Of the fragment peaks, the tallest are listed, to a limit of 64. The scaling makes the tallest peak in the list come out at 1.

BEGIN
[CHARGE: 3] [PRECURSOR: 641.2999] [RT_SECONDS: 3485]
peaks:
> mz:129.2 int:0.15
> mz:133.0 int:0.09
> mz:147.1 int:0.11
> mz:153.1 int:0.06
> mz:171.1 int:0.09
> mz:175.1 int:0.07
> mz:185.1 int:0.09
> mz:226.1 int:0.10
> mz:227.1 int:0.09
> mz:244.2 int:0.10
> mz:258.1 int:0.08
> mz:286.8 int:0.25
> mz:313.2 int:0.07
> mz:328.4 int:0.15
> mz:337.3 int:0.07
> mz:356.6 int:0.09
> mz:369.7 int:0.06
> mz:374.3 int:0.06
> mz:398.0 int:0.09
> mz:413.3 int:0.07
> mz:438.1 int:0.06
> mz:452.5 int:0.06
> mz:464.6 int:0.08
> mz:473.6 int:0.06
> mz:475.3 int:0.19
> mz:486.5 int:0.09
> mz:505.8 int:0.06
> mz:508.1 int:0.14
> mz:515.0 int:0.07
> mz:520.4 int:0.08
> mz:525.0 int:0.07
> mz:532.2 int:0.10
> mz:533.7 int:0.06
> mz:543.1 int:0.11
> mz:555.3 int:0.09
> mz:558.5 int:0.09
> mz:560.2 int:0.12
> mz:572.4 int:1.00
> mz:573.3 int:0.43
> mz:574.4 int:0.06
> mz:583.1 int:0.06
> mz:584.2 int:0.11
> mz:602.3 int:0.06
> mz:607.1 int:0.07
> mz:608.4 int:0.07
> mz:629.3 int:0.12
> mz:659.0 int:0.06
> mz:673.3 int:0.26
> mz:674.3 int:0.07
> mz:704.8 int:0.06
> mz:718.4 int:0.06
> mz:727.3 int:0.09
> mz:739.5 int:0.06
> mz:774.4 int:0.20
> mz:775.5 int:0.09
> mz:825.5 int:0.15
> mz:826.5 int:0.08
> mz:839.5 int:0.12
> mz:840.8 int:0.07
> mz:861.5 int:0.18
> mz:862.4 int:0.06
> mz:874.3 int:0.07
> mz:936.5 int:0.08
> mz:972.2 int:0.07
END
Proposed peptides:
- KQSS[Phospho]FSTGSASTTPTQAR 35%
- KQS[Phospho]SFSTGSASTTPTQAR 25%
- KQSSFS[Phospho]TGSASTTPTQAR 15%
- KQSSFSTGS[Phospho]ASTTPTQAR 10%
From protein: RHO1 GDP-GTP exchange protein 2 (ROM2, P51862); Location: 204-221; Measured neutral mass: 1920.878 Da
Fragment matches for the leading candidate: 175.1 y1+, 374.3 y3+, 475.3 y4+, 572.4 y5+, 286.8 y5++, 673.3 y6+, 337.3 y6++, 774.4 y7+, 861.5 y8+, 129.2 b2++, 874.3 b17++, 555.3 y5-NH3+, 413.3 b4-H3PO4+, 727.3 b6-H2O+, 825.5 b17-H3PO4++, 573.3 y5+ iso1, 674.3 y6+ iso1, 775.5 y7+ iso1, 862.4 y8+ iso1

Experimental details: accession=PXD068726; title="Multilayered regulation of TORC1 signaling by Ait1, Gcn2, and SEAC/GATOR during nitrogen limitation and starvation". Sample: Saccharomyces cerevisiae. The study examines how the TORC1 regulators Ait1, Gcn2 and SEAC/GATOR tune TORC1 signalling in budding yeast as cells shift from glutamine to proline medium and then to complete nitrogen starvation. Phosphoproteomics, with total protein measured from the enrichment flow-through, is compared across mutant strains and nitrogen conditions. Protein cleavage by trypsin. Instrument of acquisition: Orbitrap Fusion Lumos. Fragment tolerance: 0.5 m/z.